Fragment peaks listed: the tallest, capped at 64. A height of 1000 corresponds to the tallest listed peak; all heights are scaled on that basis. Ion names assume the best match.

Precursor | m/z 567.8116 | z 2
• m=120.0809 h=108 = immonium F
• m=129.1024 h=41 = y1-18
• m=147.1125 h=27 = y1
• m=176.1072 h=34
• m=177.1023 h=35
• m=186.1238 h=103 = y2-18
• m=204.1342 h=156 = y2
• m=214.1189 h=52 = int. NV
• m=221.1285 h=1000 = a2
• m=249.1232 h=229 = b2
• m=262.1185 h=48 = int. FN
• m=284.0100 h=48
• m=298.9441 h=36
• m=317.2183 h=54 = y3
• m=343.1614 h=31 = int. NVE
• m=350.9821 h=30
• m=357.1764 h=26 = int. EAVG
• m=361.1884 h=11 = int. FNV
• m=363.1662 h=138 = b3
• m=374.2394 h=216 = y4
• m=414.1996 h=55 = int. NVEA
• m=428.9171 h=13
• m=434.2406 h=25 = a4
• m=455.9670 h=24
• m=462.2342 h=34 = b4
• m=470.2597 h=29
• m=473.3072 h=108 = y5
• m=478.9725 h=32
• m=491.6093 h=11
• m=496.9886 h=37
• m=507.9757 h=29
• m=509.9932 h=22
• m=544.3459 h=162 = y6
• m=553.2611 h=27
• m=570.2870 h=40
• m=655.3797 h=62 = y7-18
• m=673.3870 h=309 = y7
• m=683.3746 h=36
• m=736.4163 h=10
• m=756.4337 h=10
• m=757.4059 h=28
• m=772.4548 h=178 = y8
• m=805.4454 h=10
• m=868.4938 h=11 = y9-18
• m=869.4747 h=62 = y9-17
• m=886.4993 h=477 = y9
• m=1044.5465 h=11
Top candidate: TFNVEAVGIGK
Reliability: 99%
PTMs: none; From protein: DNA-directed RNA polymerase III subunit RPC7-like (POLR3GL, Q9BT43); Location: 16-26; Order not shown by the fragments: T1-F2

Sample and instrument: Species: Homo sapiens. Acquired with HCD fragmentation.